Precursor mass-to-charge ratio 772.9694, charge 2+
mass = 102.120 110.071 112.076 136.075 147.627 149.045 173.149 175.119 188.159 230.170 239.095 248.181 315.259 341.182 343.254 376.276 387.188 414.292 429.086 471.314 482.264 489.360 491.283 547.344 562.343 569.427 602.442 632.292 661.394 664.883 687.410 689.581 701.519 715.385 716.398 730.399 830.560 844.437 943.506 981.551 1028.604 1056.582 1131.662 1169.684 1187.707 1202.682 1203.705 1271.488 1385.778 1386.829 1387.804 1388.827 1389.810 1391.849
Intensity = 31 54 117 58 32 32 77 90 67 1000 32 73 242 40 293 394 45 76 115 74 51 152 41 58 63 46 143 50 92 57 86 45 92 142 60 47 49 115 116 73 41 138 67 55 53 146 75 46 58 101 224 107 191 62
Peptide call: (tmt)-IAGEDEVLLK(tmt)
Posterior probability: 0.99
Modifications: a TMT 6/10/11-plex tag on the N-terminus and a TMT 6/10/11-plex tag on K10; Molecular formula: C64[13C]8H123N13[15N]2O21; Calculated monoisotopic mass: 1543.9227 Da; Intensity explained: 56%; Bond coverage: 8 of 9; From protein: ATP-binding cassette sub-family C member 3 (Abcc3, O88563); Taxon: Rattus norvegicus; Observed mass: 1543.924 Da; Residues whose order the peaks leave open: E4-D5
Fragment assignments: 230.170 (tag ion), 315.259 (a1), 343.254 (b1), 376.276 (y1), 414.292 (b2), 471.314 (b3), 489.360 (y2), 602.442 (y3), 701.519 (y4), 715.385 (b5), 830.560 (y5), 844.437 (b6), 943.506 (b7), 1056.582 (b8), 1131.662 (y8), 1169.684 (b9), 1202.682 (y9)

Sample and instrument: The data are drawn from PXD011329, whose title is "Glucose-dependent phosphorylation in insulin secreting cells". Derived from Rattus norvegicus. Recorded for this sample: strain: INS-1E; material: cell lysate; medium: Krebs-Ringer bicarbonate HEPES buffer; multiplexed conditions: high glucose 16.7 mM and low glucose 2.5 mM at 5, 30 and 60 min. For digestion, trypsin was used. Data were collected on LTQ Orbitrap Elite.